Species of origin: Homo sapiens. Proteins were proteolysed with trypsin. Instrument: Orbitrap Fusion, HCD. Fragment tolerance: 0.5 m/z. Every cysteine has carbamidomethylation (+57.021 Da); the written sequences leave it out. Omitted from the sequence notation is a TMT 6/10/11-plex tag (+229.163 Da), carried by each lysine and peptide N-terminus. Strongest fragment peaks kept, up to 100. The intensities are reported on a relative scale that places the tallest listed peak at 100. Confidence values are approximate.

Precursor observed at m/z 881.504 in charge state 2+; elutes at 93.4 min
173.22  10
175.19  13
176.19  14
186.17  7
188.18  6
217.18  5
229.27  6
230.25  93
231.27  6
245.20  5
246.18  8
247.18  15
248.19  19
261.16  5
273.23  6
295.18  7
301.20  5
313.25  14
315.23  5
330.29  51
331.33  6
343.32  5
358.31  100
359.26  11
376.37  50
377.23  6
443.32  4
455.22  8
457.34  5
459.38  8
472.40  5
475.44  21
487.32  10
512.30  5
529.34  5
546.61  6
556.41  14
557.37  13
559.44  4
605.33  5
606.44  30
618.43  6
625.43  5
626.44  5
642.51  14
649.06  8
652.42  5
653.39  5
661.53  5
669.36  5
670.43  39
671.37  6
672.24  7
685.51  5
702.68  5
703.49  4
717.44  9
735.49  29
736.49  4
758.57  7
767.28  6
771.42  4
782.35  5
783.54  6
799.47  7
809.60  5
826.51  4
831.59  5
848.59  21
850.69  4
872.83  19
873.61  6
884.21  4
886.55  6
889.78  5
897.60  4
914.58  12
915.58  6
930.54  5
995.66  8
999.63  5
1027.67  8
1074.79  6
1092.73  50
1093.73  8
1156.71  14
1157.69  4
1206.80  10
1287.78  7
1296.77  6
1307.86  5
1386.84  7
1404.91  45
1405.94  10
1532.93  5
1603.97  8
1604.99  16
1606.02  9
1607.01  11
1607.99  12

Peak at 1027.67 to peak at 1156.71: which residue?
The interval measures 129.04 and matches glutamate (E), residue mass 129.04.

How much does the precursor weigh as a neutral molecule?
Multiplying (m/z − 1.00728) by 2 gives a neutral mass of 1760.993 Da.

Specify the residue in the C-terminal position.
It is lysine (K).

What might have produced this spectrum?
{"QPTNPFLEMVK": 0.99}

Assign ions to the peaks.
376.37 = y1 | 475.44 = y2 | 606.44 = y3 | 735.49 = y4 | 848.59 = y5 | 995.66 = y6 | 1092.73 = y7 | 1206.80 = y8 | 1307.86 = y9 | 1404.91 = y10 | 358.31 = b1 | 455.22 = b2 | 556.41 = b3 | 670.43 = b4 | 914.58 = b6 | 1027.67 = b7 | 1156.71 = b8 | 1287.78 = b9 | 457.34 = y2-H2O | 717.44 = y4-H2O | 831.59 = y5-NH3 | 1074.79 = y7-H2O | 652.42 = b4-H2O | 897.60 = b6-NH3 | 330.29 = a1 | 642.51 = a4 | 886.55 = a6 | 999.63 = a7 | 872.83 = precursor-H2O 2+ | 359.26 = b1 iso1 | 377.23 = y1 iso1 | 671.37 = b4 iso1 | 736.49 = y4 iso1 | 915.58 = b6 iso1 | 1093.73 = y7 iso1 | 1157.69 = b8 iso1 | 1405.94 = y10 iso1

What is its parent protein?
Sister chromatid cohesion protein PDS5 homolog A (PDS5A, Q29RF7), residues 602 to 612.

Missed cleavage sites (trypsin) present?
No missed cleavages.